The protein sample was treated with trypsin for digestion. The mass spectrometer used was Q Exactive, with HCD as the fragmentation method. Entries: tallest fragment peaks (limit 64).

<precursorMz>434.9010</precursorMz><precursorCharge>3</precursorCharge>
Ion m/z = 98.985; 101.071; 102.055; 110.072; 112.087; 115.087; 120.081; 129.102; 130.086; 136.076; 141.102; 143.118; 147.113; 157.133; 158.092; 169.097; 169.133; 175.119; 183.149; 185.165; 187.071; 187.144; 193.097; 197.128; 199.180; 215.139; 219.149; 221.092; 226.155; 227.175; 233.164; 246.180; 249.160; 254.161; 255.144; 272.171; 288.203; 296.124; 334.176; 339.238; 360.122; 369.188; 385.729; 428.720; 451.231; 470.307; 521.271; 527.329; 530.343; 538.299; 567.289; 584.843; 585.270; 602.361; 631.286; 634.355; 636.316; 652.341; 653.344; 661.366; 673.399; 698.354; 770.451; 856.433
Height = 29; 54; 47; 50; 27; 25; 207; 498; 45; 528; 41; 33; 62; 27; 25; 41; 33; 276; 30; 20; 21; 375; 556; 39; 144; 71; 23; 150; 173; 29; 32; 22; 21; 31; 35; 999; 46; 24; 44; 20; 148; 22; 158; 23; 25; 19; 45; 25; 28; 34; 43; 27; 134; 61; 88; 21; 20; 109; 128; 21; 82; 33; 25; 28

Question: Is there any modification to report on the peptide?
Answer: Yes: oxidation on M8.

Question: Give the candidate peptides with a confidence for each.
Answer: GYIIPKPM[+15.9949]DPR
P(correct): 99%
Other candidates: none found

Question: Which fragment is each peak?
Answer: y1 = 175.12 | y2 = 272.17 | y5 = 631.29 | y7 = 856.43 | y7^2 = 428.72 | b2 = 221.09 | b3 = 334.18 | y1-NH3 = 158.09 | y2-H2O = 254.16 | y2-NH3 = 255.14 | y3-H2O = 369.19 | y5-CH4SO = 567.29 | a2 = 193.10 | internal-II-CO = 199.18 | internal-PK = 226.16 | internal-II = 227.18 | internal-IPK = 339.24 | internal-PM[+15.9949]D = 360.12 | internal-PKPM[+15.9949]D = 585.27 | imm. R-NH3 = 112.09 | imm. Y = 136.08

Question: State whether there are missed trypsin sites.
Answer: None.

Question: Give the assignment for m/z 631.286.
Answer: m/z 631.286 is labelled y5, which refers to the last 5 residues (PMDPR), charge 1+.

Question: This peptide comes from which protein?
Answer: NADP-dependent malic enzyme (maeB, B6EMM5), residues 375 to 385.